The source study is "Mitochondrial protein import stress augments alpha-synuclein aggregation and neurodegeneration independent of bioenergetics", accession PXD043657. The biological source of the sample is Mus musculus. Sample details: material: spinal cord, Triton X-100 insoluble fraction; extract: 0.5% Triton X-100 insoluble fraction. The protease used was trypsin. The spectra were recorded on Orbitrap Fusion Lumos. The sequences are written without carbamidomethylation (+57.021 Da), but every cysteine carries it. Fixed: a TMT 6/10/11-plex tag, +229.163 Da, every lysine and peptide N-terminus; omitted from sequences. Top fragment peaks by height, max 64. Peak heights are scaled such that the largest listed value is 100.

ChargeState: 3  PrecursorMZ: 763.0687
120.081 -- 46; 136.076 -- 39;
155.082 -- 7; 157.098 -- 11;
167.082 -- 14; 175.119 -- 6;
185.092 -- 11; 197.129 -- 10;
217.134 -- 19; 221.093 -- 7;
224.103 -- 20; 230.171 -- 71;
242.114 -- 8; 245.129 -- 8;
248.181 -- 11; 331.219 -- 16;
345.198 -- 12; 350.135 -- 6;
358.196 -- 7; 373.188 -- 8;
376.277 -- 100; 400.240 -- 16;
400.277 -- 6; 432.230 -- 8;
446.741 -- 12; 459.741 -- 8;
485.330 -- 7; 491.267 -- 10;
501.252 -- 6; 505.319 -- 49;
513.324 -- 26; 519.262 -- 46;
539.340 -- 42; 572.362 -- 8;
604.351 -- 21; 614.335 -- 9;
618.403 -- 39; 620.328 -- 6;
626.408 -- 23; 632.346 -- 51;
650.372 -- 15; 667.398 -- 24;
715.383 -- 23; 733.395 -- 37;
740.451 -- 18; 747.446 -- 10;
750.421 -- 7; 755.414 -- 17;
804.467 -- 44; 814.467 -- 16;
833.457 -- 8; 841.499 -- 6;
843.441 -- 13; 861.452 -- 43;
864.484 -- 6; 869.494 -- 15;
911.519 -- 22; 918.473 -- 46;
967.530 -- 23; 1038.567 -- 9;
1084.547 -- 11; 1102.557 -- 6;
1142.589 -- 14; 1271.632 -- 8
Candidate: DSSITQGPSFAYGELEK
Confidence: near certain, 99%
Elemental formula: C96[13C]8H161N21[15N]2O34; Error: +2.5 ppm; Intensity explained: 68%; Cleavages seen: 15 of 16; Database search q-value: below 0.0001; Protein: Myosin-11 (Myh11, A0A338P6K2); Position in protein: 207-223; Protein's organism: Mus musculus; Observed mass: 2286.184 Da; Order taken from the database: P8-S9
Annotation: 120.081 immonium F | 136.076 immonium Y | 155.082 GP internal | 157.098 PS-CO internal | 167.082 PS-H2O internal | 185.092 PS internal | 221.093 YG internal | 224.103 GPS-H2O internal | 230.171 whole tag | 242.114 GPS internal | 345.198 b1 | 350.135 YGE internal | 376.277 y1 | 432.230 b2 | 491.267 a3 | 501.252 b3-H2O | 505.319 y2 | 519.262 b3 | 604.351 a4 | 614.335 b4-H2O | 618.403 y3 | 632.346 b4 | 715.383 b5-H2O | 733.395 b5 | 747.446 y4 | 804.467 y5 | 833.457 a6 | 843.441 b6-H2O | 861.452 b6 | 918.473 b7 | 967.530 y6 | 1038.567 y7 | 1084.547 b9-H2O | 1102.557 b9